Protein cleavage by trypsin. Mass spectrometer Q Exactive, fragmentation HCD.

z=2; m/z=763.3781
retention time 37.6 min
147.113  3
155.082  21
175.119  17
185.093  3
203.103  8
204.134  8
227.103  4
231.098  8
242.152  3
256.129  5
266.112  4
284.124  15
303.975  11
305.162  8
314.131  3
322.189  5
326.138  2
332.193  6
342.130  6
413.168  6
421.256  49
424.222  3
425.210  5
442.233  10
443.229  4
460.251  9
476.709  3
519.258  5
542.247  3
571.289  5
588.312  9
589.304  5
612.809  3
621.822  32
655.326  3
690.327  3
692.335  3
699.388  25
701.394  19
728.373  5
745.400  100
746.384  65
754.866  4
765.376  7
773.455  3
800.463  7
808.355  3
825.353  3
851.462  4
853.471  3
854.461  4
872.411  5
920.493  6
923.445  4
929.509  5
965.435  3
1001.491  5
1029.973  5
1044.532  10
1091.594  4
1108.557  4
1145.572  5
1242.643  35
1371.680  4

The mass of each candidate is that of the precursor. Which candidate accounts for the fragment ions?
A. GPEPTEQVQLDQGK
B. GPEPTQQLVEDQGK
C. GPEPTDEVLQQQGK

Option C: GPEPTDEVLQQQGK. The matched b and y ions number 10 for A, 10 for B and 16 for C.

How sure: very high, 99%
Assignments: 1242.64 is y11; 621.82 is y11(2+); 155.08 is b2; 701.39 is y6; 284.12 is b3; 1044.53 is y9; 460.25 is y4; 588.31 is y5; 204.13 is y2; 800.46 is y7; 332.19 is y3; 256.13 is a3; 929.51 is y8; 571.29 is y5-NH3; 1145.57 is y10; 443.23 is y4-NH3; 1371.68 is y12; 754.87 is precursor-NH3(2+); 266.11 is b3-H2O; 542.25 is internal PTDEV; 147.11 is y1; 612.81 is y11-H2O(2+); 825.35 is b8; 655.33 is internal PTDEVL